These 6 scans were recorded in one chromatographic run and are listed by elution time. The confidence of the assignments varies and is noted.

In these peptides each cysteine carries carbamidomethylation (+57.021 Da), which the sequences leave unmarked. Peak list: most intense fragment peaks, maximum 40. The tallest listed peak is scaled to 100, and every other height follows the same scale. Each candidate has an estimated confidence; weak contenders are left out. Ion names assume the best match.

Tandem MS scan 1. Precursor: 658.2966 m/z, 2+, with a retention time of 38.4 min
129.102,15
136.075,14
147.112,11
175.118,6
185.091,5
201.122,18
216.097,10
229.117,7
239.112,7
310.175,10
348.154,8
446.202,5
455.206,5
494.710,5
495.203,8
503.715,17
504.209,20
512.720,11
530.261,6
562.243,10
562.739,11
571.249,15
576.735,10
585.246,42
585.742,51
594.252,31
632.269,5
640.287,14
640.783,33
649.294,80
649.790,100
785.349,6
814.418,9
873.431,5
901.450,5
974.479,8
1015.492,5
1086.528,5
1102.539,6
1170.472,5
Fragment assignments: -
Leading candidate: no reliable match

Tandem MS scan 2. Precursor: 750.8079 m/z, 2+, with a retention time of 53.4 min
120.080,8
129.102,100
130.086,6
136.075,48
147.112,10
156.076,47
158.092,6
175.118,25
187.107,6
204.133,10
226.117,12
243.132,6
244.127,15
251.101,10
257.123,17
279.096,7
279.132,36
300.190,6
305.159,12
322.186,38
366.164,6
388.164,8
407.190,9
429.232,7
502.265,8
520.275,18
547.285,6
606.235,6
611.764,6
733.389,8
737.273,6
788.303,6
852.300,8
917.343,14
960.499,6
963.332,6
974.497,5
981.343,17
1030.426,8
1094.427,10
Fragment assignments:
m/z 156.08: y1 +H
m/z 257.12: y2 +T
m/z 388.16: y3 +M
m/z 606.24: y5 +AM[+15.9949]
m/z 737.27: y6 +M
m/z 852.30: y7 +D
m/z 981.34: y8 +E
m/z 1094.43: y9 +I
m/z 611.76: y10++ +K
m/z 279.10: b2 +YD
m/z 407.19: b3 +K
m/z 520.28: b4 +I
m/z 788.30: y7-CH4SO
m/z 917.34: y8-CH4SO
m/z 963.33: y8-H2O
m/z 1030.43: y9-CH4SO
m/z 502.27: b4-H2O
m/z 251.10: a2
m/z 136.08: imm Y
Leading candidate: YDKIEDMAM[+15.9949]MTH, 90%; else YDKIEDM[+15.9949]AMMTH, 5%
Theoretical neutral mass: 1499.6095 Da; Bond coverage: 9 of 11; Residues whose order the peaks leave open: Y1-D2, A8-M9

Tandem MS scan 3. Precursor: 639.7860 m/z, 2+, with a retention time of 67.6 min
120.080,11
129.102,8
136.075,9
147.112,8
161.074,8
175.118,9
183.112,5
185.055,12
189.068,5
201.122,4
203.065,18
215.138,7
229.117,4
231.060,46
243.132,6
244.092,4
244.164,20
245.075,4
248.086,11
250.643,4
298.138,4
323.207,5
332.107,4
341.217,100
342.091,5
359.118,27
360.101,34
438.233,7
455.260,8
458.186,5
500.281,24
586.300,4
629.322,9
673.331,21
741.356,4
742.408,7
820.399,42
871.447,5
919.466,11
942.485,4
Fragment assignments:
m/z 147.11: y1 +K
m/z 244.16: y2 +P
m/z 341.22: y3 +P
m/z 455.26: y4 +N
m/z 586.30: y5 +M
m/z 673.33: y6 +S
m/z 820.40: y7 +F
m/z 919.47: y8 +V
m/z 231.06: b2 +DD
m/z 360.10: b3 +Q[+0.9840]
m/z 129.10: y1-H2O
m/z 323.21: y3-H2O
m/z 438.23: y4-NH3
m/z 342.09: b3-H2O
m/z 203.07: a2
m/z 332.11: a3
m/z 201.12: int Q[+0.9840]V-CO
m/z 229.12: int Q[+0.9840]V
m/z 245.08: int DQ[+0.9840]
m/z 120.08: imm F
Leading candidate: DDQ[+0.9840]VFSMNPPK, 60%; else DDQVFSMNPPK picked at isotope +1, 40%

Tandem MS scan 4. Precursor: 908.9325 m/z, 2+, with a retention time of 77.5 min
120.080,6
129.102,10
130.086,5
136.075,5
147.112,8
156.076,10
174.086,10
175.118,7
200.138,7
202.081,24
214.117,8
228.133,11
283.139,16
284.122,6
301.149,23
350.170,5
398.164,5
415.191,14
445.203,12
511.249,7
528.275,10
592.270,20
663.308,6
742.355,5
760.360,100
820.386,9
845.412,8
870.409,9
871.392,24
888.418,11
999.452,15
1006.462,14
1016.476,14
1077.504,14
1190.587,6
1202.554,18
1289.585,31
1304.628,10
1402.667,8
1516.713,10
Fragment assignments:
m/z 147.11: y1 +K
m/z 445.20: y5
m/z 592.27: y6 +F
m/z 663.31: y7 +A
m/z 760.36: y8 +P
m/z 888.42: y9 +Q
m/z 1016.48: y10 +Q
m/z 1202.55: y11 +W
m/z 1289.59: y12 +S
m/z 1402.67: y13 +L
m/z 1516.71: y14 +N
m/z 202.08: b2 +NS
m/z 301.15: b3 +V
m/z 415.19: b4 +N
m/z 528.28: b5 +L
m/z 129.10: y1-H2O
m/z 130.09: y1-NH3
m/z 742.36: y8-H2O
m/z 870.41: y9-H2O
m/z 871.39: y9-NH3
m/z 999.45: y10-NH3
m/z 283.14: b3-H2O
m/z 284.12: b3-NH3
m/z 398.16: b4-NH3
m/z 511.25: b5-NH3
m/z 174.09: a2
m/z 200.14: int NL-CO
m/z 214.12: int VN
m/z 228.13: int NL
m/z 120.08: imm F
Leading candidate: NSVNLSWQQPAFD[-18.0106]GGSK, 60%; else NSVNLSWQQPAFDGGS[-18.0106]K, 25%

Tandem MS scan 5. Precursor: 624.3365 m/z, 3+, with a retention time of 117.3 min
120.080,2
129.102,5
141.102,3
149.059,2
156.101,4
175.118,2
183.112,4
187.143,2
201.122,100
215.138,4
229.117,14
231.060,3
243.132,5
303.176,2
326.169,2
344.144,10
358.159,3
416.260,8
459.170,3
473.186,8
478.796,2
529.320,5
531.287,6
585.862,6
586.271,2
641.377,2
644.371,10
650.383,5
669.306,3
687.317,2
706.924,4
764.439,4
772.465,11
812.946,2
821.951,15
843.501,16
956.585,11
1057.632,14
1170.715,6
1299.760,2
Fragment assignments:
m/z 843.50: y7
m/z 956.59: y8 +L
m/z 478.80: y8++
m/z 1057.63: y9 +T
m/z 529.32: y9++
m/z 1170.72: y10 +L
m/z 585.86: y10++
m/z 1299.76: y11 +E
m/z 650.38: y11++
m/z 706.92: y12++ +L
m/z 764.44: y13++ +D
m/z 821.95: y14++ +D
m/z 229.12: b2 +DI
m/z 344.14: b3 +D
m/z 459.17: b4 +D
m/z 129.10: y1-H2O
m/z 641.38: y11-H2O++
m/z 812.95: y14-H2O++
m/z 201.12: a2
m/z 187.14: int LT-CO
m/z 215.14: int LT
Leading candidate: DIDDLELTLT[-18.0106]KVEKEK, 45%; else DIDDLELTLTKVEKE[-18.0106]K, 20%; else DIDDLELTLTKVE[-18.0106]KEK, 20%

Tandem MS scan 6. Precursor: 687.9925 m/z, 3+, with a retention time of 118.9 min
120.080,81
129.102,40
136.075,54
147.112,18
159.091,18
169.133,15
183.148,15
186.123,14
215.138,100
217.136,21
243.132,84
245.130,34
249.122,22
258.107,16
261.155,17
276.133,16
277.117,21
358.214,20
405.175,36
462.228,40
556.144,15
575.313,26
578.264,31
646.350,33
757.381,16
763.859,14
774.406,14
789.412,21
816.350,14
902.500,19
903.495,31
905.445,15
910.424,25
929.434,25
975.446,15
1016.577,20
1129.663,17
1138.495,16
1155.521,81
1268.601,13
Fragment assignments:
m/z 147.11: y1 +K
m/z 261.16: y2 +N
m/z 462.23: y4 +SN
m/z 575.31: y5 +I
m/z 646.35: y6 +A
m/z 774.41: y7 +Q
m/z 905.45: y8 +M
m/z 910.42: y15++
m/z 243.13: b2 +IE
m/z 816.35: b6
m/z 929.43: b7 +L
m/z 129.10: y1-H2O
m/z 757.38: y7-NH3
m/z 215.14: a2
m/z 249.12: int EF-CO
m/z 276.13: int QF
m/z 277.12: int EF
m/z 120.08: imm F
Leading candidate: IEFEQFLPMMQAISNNK and a sodium ion in place of a proton (+21.982 Da), position not fixed by the fragments, 90%

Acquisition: Sample species: Mus musculus. The study examines how pancreatic cancer-induced cachexia changes the active kinome of skeletal muscle. Mice received orthotopic pancreatic cancer cells or a sham surgery. Quadriceps muscle was collected when tumour-bearing mice showed cachexia and was profiled by kinase inhibitor bead enrichment and LC-MS/MS. Conditions of this sample: strain: C57BL/6J; material: quadriceps muscle; extract: multiplexed kinase inhibitor bead enrichment. The proteins underwent trypsin digestion. Instrument: Q Exactive HF; fragmentation: HCD.